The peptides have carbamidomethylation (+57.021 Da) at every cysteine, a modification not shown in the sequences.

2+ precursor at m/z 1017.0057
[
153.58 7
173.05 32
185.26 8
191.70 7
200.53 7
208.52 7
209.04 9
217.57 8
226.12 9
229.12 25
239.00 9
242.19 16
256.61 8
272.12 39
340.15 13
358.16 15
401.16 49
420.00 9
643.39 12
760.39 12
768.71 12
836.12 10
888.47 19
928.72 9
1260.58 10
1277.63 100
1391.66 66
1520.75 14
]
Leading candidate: (carb)-EVELKNPYENMGAQLVR
Estimated confidence: 0.85
Formula: C87H141N25O29S | Precursor error: -3.9 ppm | Intensity explained: 70% | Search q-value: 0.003 | Source protein: Chaperonin GroEL (groEL, A0A0K2G9S5) | Residues: 58-74 | Organism: Nitrospira moscoviensis | Measured neutral mass: 2031.997 Da
Annotated peaks: 643.39 = y6; 888.47 = y8 +NM; 1277.63 = y11 +PYE; 1391.66 = y12 +N; 760.39 = y13++ +K; 173.05 = b1 +(carb)-E; 272.12 = b2 +V; 401.16 = b3 +E; 1260.58 = y11-NH3; 229.12 = VE internal; 242.19 = LK internal

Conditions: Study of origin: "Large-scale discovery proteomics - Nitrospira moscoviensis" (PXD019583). Species: Nitrospira moscoviensis. The sample: run type: fraction series; strain: M-1; genome: NZ_CP011801.1; material: cells; medium: NOB mineral salts medium with nitrite; setting: membrane bioreactor, steady state; extract: soluble protein fraction, high pH reversed-phase fractionated; fraction: high pH fraction 4. The digestion used trypsin. Acquisition instrument: Q Exactive.